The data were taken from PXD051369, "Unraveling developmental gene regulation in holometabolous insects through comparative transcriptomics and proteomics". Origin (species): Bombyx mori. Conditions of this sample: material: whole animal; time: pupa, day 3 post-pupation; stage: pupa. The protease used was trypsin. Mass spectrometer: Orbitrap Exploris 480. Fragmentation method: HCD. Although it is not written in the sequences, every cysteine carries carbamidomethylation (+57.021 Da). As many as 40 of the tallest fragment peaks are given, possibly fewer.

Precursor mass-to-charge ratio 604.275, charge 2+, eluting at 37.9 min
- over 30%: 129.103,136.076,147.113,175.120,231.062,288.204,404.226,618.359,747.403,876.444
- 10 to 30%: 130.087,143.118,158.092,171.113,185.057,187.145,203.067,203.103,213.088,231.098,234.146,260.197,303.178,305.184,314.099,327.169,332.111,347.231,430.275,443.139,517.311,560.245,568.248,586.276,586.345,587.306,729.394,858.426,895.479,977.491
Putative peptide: DDTEETLTQR (99%)
Modifications: none | Monoisotopic mass: 1206.5364 Da | Explained intensity: 51% | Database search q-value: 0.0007 | Organism: Bombyx mori | Observed mass: 1206.535 Da | Order not shown by the fragments: none
Assignments: 175.120 [y1], 303.178 [y2], 404.226 [y3], 517.311 [y4], 618.359 [y5], 747.403 [y6], 876.444 [y7], 977.491 [y8], 231.062 [b2], 332.111 [b3], 158.092 [y1-NH3], 729.394 [y6-H2O], 314.099 [b3-H2O], 443.139 [b4-H2O], 203.067 [a2], 203.103 [int TE-CO], 213.088 [int TE-H2O], 231.098 [int TE]